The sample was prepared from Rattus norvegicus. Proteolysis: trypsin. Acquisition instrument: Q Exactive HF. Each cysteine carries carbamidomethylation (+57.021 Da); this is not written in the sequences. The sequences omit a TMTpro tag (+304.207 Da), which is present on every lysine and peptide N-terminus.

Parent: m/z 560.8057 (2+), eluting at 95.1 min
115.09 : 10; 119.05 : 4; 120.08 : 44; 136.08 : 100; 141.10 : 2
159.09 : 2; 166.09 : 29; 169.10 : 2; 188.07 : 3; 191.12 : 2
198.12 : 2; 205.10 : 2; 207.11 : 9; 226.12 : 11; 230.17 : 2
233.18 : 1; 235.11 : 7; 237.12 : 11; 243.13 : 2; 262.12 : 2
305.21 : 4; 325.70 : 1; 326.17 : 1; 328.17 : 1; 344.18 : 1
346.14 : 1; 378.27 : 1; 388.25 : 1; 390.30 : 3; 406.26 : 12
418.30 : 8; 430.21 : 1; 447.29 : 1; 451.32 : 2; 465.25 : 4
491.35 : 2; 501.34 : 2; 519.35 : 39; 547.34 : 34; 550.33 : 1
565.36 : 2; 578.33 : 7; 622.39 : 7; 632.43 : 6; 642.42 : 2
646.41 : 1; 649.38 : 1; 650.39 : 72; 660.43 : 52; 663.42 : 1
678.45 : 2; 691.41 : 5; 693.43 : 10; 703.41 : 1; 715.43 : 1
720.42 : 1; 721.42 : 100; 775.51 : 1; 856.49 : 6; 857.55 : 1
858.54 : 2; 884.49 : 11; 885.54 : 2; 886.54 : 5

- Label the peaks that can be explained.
  166.09 y1 +F; 237.12 y2 +A; 406.26 b1 +T; 519.35 b2 +L; 650.39 b3 +M; 721.42 b4 +A; 884.49 b5 +Y; 501.34 b2-18; 703.41 b4-18; 378.27 a1; 491.35 a2; 622.39 a3; 693.43 a4; 856.49 a5; 207.11 internal AY-28; 235.11 internal AY; 120.08 Imm-F; 136.08 Imm-Y; 305.21 cleaved tag

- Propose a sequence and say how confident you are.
  - TLMAYAF	confident, 98%